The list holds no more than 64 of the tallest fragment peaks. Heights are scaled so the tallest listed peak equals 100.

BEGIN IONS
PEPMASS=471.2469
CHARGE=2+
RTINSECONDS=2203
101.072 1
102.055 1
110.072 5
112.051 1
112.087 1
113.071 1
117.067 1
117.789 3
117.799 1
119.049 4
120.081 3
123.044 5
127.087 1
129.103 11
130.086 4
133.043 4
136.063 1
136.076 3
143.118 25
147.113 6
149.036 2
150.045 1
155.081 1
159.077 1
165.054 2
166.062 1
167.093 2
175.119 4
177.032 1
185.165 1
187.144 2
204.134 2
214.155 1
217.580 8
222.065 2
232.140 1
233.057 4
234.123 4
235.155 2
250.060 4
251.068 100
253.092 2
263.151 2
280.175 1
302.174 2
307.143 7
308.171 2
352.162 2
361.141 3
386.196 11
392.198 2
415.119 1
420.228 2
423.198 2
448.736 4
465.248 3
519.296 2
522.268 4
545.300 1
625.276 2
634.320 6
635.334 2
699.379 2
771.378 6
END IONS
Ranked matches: {"[+57.0215]-IHDVLC[+57.0215]K": "90%"}
Elemental formula: C40H68N12O12S | Matched intensity: 34% | Backbone bonds with an ion: 6 of 6 | Source protein: Leucine-rich PPR motif-containing protein, mitochondrial (LRPPRC, P42704) | Residues: 858-864 | Observed mass: 940.479 Da | Order taken from the database: none
What each peak is: [(147.11, "y1"), (307.14, "y2"), (420.23, "y3"), (519.30, "y4"), (634.32, "y5"), (771.38, "y6"), (386.20, "y6++"), (308.17, "b2"), (423.20, "b3"), (522.27, "b4"), (129.10, "y1-H2O"), (130.09, "y1-NH3"), (143.12, "a1"), (280.18, "a2"), (352.16, "internal-HDV"), (465.25, "internal-HDVL"), (110.07, "Imm-H"), (133.04, "Imm-C(cam)")]

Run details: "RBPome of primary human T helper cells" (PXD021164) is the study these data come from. Organism(s): Homo sapiens. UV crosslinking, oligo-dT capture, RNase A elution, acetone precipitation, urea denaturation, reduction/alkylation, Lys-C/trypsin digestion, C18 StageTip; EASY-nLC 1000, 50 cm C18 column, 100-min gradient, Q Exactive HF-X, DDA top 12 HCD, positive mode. Recorded for this sample: material: CD4+ T helper cells (TH0 culture); treatment: UV crosslinking; extract: oligo-dT RNA interactome capture eluate, RNase treated. Protein cleavage by trypsin. Acquired with HCD fragmentation.